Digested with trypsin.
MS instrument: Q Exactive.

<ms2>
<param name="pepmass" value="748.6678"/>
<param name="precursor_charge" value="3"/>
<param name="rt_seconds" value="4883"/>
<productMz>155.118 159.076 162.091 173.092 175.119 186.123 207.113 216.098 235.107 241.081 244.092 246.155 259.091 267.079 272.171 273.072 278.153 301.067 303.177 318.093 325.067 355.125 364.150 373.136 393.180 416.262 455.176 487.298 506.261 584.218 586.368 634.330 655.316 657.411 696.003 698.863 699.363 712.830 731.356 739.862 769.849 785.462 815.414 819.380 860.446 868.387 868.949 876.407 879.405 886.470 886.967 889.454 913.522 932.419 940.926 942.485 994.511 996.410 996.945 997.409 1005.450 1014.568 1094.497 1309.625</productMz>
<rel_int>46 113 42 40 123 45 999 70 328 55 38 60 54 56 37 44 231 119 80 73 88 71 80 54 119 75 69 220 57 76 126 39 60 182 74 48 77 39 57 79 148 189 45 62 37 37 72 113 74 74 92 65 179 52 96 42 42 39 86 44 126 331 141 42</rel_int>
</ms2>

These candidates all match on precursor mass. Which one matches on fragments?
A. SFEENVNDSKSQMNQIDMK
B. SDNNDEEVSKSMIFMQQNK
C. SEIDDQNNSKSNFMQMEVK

Option A. Number of matched b and y ions: 15 for A, 0 for B and 2 for C.

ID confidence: near certain
Assigned peaks: {"a2+": 207.113, "internal SQ": 216.098, "b2+": 235.107, "internal EE-H2O": 241.081, "internal EN": 244.092, "internal EE": 259.091, "y2+": 278.153, "internal EEN-H2O": 355.125, "b3+": 364.150, "internal EEN": 373.136, "y3+": 393.180, "y4+": 506.261, "y11++": 655.316, "y12++": 712.830, "y13++": 769.849, "y14++": 819.380, "y15++": 876.407, "y7+": 879.405, "y16-NH3++": 932.419, "y16++": 940.926, "y17-NH3++": 996.945, "y17++": 1005.450, "y9+": 1094.497, "y11+": 1309.625}